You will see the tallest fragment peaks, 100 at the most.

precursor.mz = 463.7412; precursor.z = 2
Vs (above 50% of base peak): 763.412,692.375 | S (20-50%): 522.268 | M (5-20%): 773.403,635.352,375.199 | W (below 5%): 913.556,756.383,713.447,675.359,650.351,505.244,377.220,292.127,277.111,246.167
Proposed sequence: YAGLFEAR (99%)
Matched intensity: 92%
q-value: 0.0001
What each peak is:
m/z 375.199: y3
m/z 522.268: y4
m/z 635.352: y5
m/z 692.375: y6
m/z 763.412: y7
m/z 292.127: b3
m/z 505.244: y4-NH3

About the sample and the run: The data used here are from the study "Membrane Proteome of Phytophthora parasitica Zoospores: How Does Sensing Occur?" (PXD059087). Species: Phytophthora nicotianae. Peptides were generated by digestion with trypsin. Note that the instrument was timsTOF Pro.